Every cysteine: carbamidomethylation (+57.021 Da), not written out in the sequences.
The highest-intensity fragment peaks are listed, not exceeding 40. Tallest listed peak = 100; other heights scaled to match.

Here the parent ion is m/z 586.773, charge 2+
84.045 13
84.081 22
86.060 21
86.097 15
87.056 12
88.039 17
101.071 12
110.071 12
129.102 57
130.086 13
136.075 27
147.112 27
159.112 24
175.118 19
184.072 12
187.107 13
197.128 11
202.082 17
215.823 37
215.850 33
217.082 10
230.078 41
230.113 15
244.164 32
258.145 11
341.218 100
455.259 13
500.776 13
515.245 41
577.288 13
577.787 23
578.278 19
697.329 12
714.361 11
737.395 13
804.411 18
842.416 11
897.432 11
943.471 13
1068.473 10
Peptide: NDTQQMNPPK
ID confidence: 0.99
Modifications: none; Intensity explained: 50%; Backbone bonds with an ion: 7 of 9; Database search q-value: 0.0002; Residues whose order the peaks leave open: N1-D2, Q5-M6
Fragment assignments:
84.045: immonium Q-NH3
84.081: immonium K-NH3
87.056: a1
88.039: immonium D
101.071: immonium Q
129.102: y1-H2O
130.086: y1-NH3
147.112: y1
202.082: a2
230.078: b2
244.164: y2
341.218: y3
455.259: y4
697.329: y6-NH3
714.361: y6
842.416: y7
943.471: y8

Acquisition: Cleaved with trypsin. Instrument: Q Exactive HF-X (fragmentation by HCD).